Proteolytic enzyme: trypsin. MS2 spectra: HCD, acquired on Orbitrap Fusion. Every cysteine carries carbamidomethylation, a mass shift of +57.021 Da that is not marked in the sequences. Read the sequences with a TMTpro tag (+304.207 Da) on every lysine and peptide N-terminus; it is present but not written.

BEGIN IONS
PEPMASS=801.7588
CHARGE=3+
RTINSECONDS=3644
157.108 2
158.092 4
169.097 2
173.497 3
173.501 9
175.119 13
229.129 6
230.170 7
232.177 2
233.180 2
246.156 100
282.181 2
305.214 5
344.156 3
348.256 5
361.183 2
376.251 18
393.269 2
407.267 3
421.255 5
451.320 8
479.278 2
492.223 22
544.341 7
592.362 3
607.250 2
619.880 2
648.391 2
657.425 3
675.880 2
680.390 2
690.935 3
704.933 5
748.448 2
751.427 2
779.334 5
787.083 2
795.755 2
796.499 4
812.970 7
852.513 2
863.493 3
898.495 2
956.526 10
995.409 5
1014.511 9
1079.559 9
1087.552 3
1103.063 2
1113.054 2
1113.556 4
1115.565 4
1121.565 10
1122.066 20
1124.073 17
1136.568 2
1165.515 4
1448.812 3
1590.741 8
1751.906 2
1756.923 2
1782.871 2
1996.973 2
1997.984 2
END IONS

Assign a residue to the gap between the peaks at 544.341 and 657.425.
Taking the difference yields 113.084, in agreement with leucine or isoleucine (L/I), residue mass 113.084.

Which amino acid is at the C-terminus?
Residue: arginine (R).

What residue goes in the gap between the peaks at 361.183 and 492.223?
That is a gap of 131.040, so it matches methionine (M) (residue mass 131.040).

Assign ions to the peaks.
y2 at 246.156, y4 at 492.223, b1 at 376.251, y1 at 175.119, b17^2+ at 956.526, b19^2+ at 1079.559, y20^2+ at 1014.511, y16 at 1590.741, b14^2+ at 812.970, b3 at 544.341, y2-NH3 at 229.129, a1 at 348.256, intact tag at 305.214, y7 at 779.334, b12^2+ at 704.933, y9 at 995.409, b5-NH3 at 796.499, y11 at 1165.515, y1-NH3 at 158.092, b5^2+ at 407.267, b4 at 657.425, y3-NH3 at 344.156, b15^2+ at 863.493, b11^2+ at 648.391, internal PA at 169.097, y5 at 607.250, y3 at 361.183, parent-H2O^3+ at 795.755, b13^2+ at 748.448, b10^2+ at 619.880, y1-H2O at 157.108, internal PAI at 282.181

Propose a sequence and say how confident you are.
APAIRPGGTLGLSETADMDAR
Estimated confidence: 99%

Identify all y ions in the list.
y1, y2, y3, y4, y5, y7, y9, y11, y16 and y20.

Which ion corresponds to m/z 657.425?
The peak at m/z 657.425 is the ion b4, which here means the first 4 residues (APAI), charge 1+.

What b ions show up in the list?
b1, b3, b4, b5, b10, b11, b12, b13, b14, b15, b17 and b19.

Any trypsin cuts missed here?
The peptide contains none.